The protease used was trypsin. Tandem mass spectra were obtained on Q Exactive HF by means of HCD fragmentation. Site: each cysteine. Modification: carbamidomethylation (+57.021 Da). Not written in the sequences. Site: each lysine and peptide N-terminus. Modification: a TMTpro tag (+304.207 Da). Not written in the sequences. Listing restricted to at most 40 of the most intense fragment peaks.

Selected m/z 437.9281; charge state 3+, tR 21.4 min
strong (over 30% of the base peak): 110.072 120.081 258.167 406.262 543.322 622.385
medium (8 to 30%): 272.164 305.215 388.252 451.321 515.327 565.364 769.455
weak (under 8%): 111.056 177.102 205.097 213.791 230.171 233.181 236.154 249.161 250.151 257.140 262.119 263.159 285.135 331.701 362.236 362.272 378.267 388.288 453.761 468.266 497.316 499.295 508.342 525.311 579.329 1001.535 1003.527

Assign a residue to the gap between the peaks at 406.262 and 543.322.
Spacing 137.060 -> histidine (H), residue mass 137.059.

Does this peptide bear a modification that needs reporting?
No.

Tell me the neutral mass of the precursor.
A neutral mass of 1310.762 Da follows from (m/z − 1.00728) × 3.

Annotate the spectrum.
y(1) = 451.321, y(2) = 508.342, y(3) = 565.364, y(4) = 622.385, y(5) = 769.455, y(6)^2 = 453.761, b(1) = 406.262, b(2) = 543.322, b(2)^2 = 272.164, b(2)-18 = 525.311, b(2)-18^2 = 263.159, a(1) = 378.267, a(2) = 515.327, int. FG-28 = 177.102, int. FG = 205.097, int. HF-28 = 257.140, int. FGG = 262.119, int. HF = 285.135, Imm-H = 110.072, Imm-F = 120.081, whole tag = 305.215

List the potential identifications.
THFGGGK
Confidence: 99%

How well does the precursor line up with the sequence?
The calculated m/z comes out at 437.9270, for an error of +2.5 ppm.

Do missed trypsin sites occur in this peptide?
Missed cleavages: none.

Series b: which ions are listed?
b1 and b2.